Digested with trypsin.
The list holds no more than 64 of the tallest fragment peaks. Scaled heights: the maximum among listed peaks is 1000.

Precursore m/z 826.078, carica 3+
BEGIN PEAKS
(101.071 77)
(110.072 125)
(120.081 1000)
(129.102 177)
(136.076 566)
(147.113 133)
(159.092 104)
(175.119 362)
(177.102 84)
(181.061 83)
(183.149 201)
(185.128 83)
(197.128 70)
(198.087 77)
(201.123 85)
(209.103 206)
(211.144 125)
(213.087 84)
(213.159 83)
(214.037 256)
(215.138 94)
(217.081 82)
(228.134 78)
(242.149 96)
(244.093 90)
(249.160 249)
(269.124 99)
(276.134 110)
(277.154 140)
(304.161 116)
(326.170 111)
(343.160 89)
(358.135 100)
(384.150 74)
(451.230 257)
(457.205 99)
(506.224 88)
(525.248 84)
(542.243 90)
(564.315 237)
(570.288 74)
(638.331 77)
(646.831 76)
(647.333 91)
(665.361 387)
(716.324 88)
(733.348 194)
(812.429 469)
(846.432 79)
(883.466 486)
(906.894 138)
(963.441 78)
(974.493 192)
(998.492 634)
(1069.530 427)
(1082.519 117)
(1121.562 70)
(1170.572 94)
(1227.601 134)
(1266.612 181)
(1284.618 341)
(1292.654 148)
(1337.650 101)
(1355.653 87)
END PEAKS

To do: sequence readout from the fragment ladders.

Taking the precursor at m/z 826.078 with its charge of 3+, we get a neutral mass of 2475.212 Da.

In the y series, reading runs from the C-terminus and begins at water plus a proton (19.018):
y1 175.119: +156.101 = R
y2 304.161: +129.042 = E
y3 451.230: +147.069 = F
y4 564.315: +113.085 = L/I
y5 665.361: +101.046 = T
y6 812.429: +147.068 = F
y7 883.466: +71.037 = A
y8 998.492: +115.026 = D
y9 1069.530: +71.038 = A
y10 1170.572: +101.042 = T
y11 1227.601: +57.029 = G
y12 1284.618: +57.017 = G
y13 1355.653: +71.035 = A
From the last y ion to the whole peptide (MH+): 1120.57 = a gap of unknown composition

b series from the N-terminal end, starting value H+ (1.007):
b2 277.154: +276.147 = possibly L/I + Y
b4 506.224: +229.070 = possibly D + N
b6 733.348: +227.124 = possibly A + R, or L/I + N, or Q + V
b7 846.432: +113.084 = L/I
b(n) 974.493: +128.061 = possibly Q, or A + G
b(n) 1121.562: +147.069 = F

That gives [276.147 Da][229.070 Da][227.124 Da]L[128.061 Da]FAGGTADAFTLFER; these steps do not settle the rest. Read L as L or I.

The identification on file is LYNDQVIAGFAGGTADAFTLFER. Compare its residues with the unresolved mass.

- LY: calculated 276.147, observed 276.147
- ND: calculated 229.070, observed 229.070
- QV: calculated 227.127, observed 227.124
- AG: calculated 128.059, observed 128.061
Peptide mass: 2475.207 Da (calculated).

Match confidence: confident
Fragment annotation: immonium Q (101.071), immonium F (120.081), immonium Y (136.076), y1 (175.119), internal IA (185.128), internal TL-H2O (197.128), internal VI (213.159), internal TL (215.138), internal QV (228.134), internal IAG (242.149), internal DQ (244.093), a2 (249.160), internal AGF (276.134), b2 (277.154), y2 (304.161), internal DQV (343.160), internal NDQ (358.135), y3 (451.230), internal NDQV (457.205), b4 (506.224), y4 (564.315), y5 (665.361), b6-NH3 (716.324), b6 (733.348), y6 (812.429), b7 (846.432), y7 (883.466), b9 (974.493), y8 (998.492), y9 (1069.530), b10 (1121.562), y10 (1170.572), y11 (1227.601), y12-H2O (1266.612), y12 (1284.618), y13-H2O (1337.650), y13 (1355.653)